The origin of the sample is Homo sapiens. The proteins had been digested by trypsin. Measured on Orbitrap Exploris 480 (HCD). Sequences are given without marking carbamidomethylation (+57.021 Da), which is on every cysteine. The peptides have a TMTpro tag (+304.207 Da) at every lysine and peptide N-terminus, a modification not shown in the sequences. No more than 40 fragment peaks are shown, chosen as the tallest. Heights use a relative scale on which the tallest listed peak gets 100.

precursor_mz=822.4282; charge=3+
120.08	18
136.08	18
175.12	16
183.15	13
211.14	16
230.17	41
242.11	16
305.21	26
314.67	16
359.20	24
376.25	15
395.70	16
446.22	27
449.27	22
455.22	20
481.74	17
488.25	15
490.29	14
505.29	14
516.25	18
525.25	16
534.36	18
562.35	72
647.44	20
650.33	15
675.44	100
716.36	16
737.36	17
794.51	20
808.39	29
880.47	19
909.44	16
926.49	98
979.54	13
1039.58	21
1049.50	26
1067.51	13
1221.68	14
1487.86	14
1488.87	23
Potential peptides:
- GQCSATASLM[Oxidation]VLPLVEEPSR: 99%
Mods: oxidation on M10; Chemical formula: C98[13C]7H178N26[15N]2O35S2; Calculated monoisotopic mass: 2464.2626 Da; Precursor error: +0.1 ppm; Backbone bonds with an ion: 12 of 19; From protein: Titin (TTN, Q8WZ42); Residues: 34140-34159; Neutral mass: 2464.263 Da; Order not shown by the fragments: G1-Q2, A7-S8, L9-V11, P13-L14, V15-E16, P18-S19
Peak labels:
120.08	18 = ?
136.08	18 = ?
175.12	16 = y1+
183.15	13 = ?
211.14	16 = ?
230.17	41 = ?
242.11	16 = ?
305.21	26 = intact tag
314.67	16 = ?
359.20	24 = y3+
376.25	15 = ?
395.70	16 = ?
446.22	27 = ?
449.27	22 = ?
455.22	20 = ?
481.74	17 = ?
488.25	15 = y4+
490.29	14 = b2+
505.29	14 = ?
516.25	18 = ?
525.25	16 = ?
534.36	18 = ?
562.35	72 = ?
647.44	20 = ?
650.33	15 = b3+
675.44	100 = ?
716.36	16 = y6+
737.36	17 = b4+
794.51	20 = ?
808.39	29 = b5+
880.47	19 = ?
909.44	16 = b6+
926.49	98 = y8+
979.54	13 = ?
1039.58	21 = y9+
1049.50	26 = b8-H2O+
1067.51	13 = b8+
1221.68	14 = y11-CH4SO+
1487.86	14 = ?
1488.87	23 = ?